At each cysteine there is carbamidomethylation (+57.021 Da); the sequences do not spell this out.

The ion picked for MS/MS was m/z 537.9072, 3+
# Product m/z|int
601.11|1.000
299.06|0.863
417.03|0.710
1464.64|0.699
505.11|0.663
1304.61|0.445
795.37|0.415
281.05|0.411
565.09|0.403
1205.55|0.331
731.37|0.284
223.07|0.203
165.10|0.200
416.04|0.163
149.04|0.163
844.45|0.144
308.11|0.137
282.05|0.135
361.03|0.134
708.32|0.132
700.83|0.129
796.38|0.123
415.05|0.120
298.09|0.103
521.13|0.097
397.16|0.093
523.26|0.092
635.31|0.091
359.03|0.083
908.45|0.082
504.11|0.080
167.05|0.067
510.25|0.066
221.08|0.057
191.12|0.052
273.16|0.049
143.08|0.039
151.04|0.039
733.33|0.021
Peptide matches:
* FCVCHLSTGDM(ox)LR - 99%
Theoretical neutral mass: 1610.7004 Da; Precursor error: -0.4 ppm; Share of listed intensity explained: 32%; Cleavages seen: 7 of 12; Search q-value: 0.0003; Protein: Adenylate kinase 2 (Ak2, Q9U915); Residues: 42-54; Protein's organism: Drosophila melanogaster; Measured neutral mass: 1610.700 Da; Order not shown by the fragments: T8-R13
Peak assignments:
m/z 708.32: y6+
m/z 795.37: y7+
m/z 908.45: y8+
m/z 523.26: y9++
m/z 1205.55: y10+
m/z 1304.61: y11+
m/z 1464.64: y12+
m/z 308.11: b2+
m/z 731.37: y7-CH4SO+
m/z 844.45: y8-CH4SO+
m/z 397.16: internal VCH
m/z 510.25: internal VCHL

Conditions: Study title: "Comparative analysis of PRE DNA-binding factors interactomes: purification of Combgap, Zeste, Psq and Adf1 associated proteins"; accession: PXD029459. Sample origin: Drosophila melanogaster. Enzyme used for proteolysis: trypsin. The mass spectrometer used for acquisition was Orbitrap Fusion Lumos.